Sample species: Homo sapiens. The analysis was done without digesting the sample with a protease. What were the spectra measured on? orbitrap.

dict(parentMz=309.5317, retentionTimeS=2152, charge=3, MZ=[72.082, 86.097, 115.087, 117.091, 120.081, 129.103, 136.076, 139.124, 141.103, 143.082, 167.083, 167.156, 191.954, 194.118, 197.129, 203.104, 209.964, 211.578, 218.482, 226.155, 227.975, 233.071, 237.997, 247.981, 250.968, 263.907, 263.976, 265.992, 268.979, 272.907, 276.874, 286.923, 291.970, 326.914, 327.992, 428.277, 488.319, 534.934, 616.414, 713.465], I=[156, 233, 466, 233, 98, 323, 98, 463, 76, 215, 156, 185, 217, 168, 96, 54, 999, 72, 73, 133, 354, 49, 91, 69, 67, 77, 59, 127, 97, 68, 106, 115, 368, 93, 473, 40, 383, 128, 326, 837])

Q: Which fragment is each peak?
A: 72.082: imm V; 86.097: imm L/I; 115.087: a2; 143.082: b2; 428.277: y8(2+); 488.319: y4; 616.414: y5; 713.465: y6

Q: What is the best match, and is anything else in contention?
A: AAAPKVRTL
Assignment confidence: very strong